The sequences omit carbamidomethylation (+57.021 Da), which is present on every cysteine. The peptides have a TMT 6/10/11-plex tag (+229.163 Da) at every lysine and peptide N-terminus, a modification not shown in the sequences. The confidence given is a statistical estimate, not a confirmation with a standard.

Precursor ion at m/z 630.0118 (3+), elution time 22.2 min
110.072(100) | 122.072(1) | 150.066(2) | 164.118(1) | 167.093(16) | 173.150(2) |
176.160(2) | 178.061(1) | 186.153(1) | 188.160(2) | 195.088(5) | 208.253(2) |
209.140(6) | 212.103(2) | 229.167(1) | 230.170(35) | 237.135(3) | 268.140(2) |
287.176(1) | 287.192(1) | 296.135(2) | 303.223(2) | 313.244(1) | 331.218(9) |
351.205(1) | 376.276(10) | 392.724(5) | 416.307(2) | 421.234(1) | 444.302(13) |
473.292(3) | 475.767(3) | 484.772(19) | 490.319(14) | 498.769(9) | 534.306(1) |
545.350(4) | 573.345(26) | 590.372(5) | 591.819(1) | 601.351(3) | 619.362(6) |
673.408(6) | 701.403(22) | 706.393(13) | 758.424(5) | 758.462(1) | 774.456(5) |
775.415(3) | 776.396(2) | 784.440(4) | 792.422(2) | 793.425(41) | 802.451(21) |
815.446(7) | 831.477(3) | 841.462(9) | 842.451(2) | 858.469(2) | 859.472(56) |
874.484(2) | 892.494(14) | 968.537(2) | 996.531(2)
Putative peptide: TLEQTGHVSSENK
Assignment confidence: near certain
Formula: C74[13C]8H136N20[15N]2O28
Calculated mass: 1887.0104 Da
Share of listed intensity explained: 86%
Bond coverage: 12 of 12
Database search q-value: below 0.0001
From protein: Ras GTPase-activating-like protein IQGAP2 (IQGAP2, Q13576)
Species: Homo sapiens
Residues whose order the peaks leave open: none
Peak identities: H immonium = 110.07, internal-GH-CO = 167.09, internal-GH = 195.09, internal-HV-CO = 209.14, cleaved tag = 230.17, internal-HV = 237.14, internal-TGH = 296.14, a1 = 303.22, b1 = 331.22, y1 = 376.28, a2 = 416.31, b2 = 444.30, y2-NH3 = 473.29, y2 = 490.32, b7^2+ = 498.77, a3 = 545.35, b3 = 573.35, b9^2+ = 591.82, y3-H2O = 601.35, y3 = 619.36, a4 = 673.41, b4 = 701.40, y4 = 706.39, a5 = 774.46, y5-H2O = 775.42, y5-NH3 = 776.40, b5-H2O = 784.44, y5 = 793.43, b5 = 802.45, a6 = 831.48, b6-H2O = 841.46, b6-NH3 = 842.45, b6 = 859.47, y6-H2O = 874.48, y6 = 892.49, a7 = 968.54, b7 = 996.53

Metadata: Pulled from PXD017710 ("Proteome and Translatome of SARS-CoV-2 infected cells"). Material from Homo sapiens was analysed. Sample details: run type: fraction series; material: cells; fraction: 7. Peptides were produced with trypsin as the protease. Setup: Q Exactive HF, HCD.